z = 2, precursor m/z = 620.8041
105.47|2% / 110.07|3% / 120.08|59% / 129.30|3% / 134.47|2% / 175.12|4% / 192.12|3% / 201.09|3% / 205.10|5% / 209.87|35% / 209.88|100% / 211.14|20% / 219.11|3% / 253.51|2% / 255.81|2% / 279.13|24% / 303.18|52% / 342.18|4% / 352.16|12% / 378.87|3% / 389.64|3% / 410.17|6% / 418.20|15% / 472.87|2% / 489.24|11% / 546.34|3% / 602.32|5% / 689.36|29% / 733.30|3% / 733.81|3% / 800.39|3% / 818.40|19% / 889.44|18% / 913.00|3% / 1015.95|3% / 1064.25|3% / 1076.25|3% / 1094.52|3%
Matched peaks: 175.12 -> y1, 303.18 -> y2, 418.20 -> y3, 489.24 -> y4, 602.32 -> y5, 689.36 -> y6, 818.40 -> y7, 889.44 -> y8, 205.10 -> b2, 352.16 -> b3, 800.39 -> y7-H2O, 201.09 -> internal-AE, 219.11 -> internal-FA, 120.08 -> F immonium
Peptide call: FGFAESIAN[Deamidated]QR (fairly confident, 95%)
Modified residues: deamidation on N9 | Calculated mass: 1239.5884 Da | Precursor error: +4.2 ppm | Bond coverage: 9 of 10 | Organism: Homo sapiens | Order taken from the database: F1-G2

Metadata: Sample origin: Homo sapiens. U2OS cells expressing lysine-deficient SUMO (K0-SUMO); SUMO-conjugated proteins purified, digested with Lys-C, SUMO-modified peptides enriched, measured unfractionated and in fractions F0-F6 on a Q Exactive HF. Sample conditions: strain: U2OS; material: cells; extract: SUMO-modified peptides enriched; method: Q Exactive HF, fractionated; fraction: fraction 2. Ion dissociation was performed by HCD.